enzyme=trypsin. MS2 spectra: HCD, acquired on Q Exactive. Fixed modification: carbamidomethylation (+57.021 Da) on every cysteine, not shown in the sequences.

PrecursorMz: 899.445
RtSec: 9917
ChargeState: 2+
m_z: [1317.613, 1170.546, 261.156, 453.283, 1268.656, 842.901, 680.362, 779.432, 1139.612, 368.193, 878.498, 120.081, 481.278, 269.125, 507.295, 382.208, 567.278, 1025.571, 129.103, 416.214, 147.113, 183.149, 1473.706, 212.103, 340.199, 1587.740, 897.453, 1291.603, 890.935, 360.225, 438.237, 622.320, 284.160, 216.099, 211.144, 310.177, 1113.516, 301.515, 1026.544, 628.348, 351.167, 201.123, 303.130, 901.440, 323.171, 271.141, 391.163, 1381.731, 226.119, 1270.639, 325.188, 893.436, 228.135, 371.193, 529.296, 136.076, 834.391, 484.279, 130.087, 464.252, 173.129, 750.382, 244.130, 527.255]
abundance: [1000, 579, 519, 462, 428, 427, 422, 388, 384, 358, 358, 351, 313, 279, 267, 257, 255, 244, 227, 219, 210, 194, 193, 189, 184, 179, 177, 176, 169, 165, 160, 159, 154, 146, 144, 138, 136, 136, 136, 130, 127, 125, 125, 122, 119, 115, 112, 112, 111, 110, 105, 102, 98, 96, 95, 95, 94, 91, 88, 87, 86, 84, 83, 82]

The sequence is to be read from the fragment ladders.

The neutral mass of the precursor (m/z 899.445, 2+) is 1796.875 Da.

y series (read from the C-terminus; start 19.018, water plus a proton):
y1 147.113: +128.095 = K
y2 261.156: +114.043 = N
y3 360.225: +99.069 = V
y4 507.295: +147.070 = F
y5 622.320: +115.025 = D
y6 750.382: +128.062 = Q
y7 897.453: +147.071 = F
y9 1113.516: +216.063 = a gap that may be D + T, or E + S (this step gives no order)
y10 1170.546: +57.030 = G
y11 1317.613: +147.067 = F
y ion 1473.706: +156.093 = a gap that may be R, or G + V (this step gives no order)
y ion 1587.740: +114.034 = N
Last y ion to whole peptide (MH+): 210.14 = a gap that may be L/I + P (this step gives no order)

b series from the N-terminal end, starting value H+ (1.007):
b2 211.144: +210.137 = a gap that may be L/I + P (this step gives no order)
b3 325.188: +114.044 = N
b4 382.208: +57.020 = G
b5 481.278: +99.070 = V
b6 628.348: +147.070 = F
b ion 901.440: +273.092 = a gap that may be S + W (this step gives no order)
b ion 1291.603: +390.163 = a gap that this step does not resolve

Sequence with mass gaps: [gap 210.137]NGVFG[gap 216.063]FQDFVNK.

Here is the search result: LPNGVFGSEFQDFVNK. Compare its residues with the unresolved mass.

- LP: calculated 210.137, observed 210.137
- SE: calculated 216.075, observed 216.063
Calculated mass 1796.873 Da; observed 1796.875 Da.

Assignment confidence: 99%
Interpreted peaks: 120.08 = F immonium | 129.10 = y1-H2O | 130.09 = y1-NH3 | 147.11 = y1 | 183.15 = a2 | 211.14 = b2 | 212.10 = int PN | 244.13 = y2-NH3 | 261.16 = y2 | 269.13 = int PNG | 271.14 = int NGV | 325.19 = b3 | 360.23 = y3 | 368.19 = int PNGV | 382.21 = b4 | 391.16 = int FQD | 453.28 = a5 | 464.25 = b5-NH3 | 481.28 = b5 | 507.30 = y4 | 622.32 = y5 | 628.35 = b6 | 750.38 = y6 | 834.39 = y15-NH3++ | 842.90 = y15++ | 890.94 = parent-NH3++ | 897.45 = y7 | 901.44 = b9 | 1113.52 = y9 | 1170.55 = y10 | 1291.60 = b12 | 1317.61 = y11 | 1473.71 = y13 | 1587.74 = y14
Likely co-fragmented peptide: ISTNLENFVVLEQYK/2 at m/z 898.97, with 201.12 = b2 | 310.18 = y2 | 416.21 = b4 | 438.24 = y3 | 529.30 = b5 | 567.28 = y4 | 680.36 = y5 | 779.43 = y6 | 878.50 = y7 | 1025.57 = y8 | 1139.61 = y9 | 1268.66 = y10 | 1381.73 = y11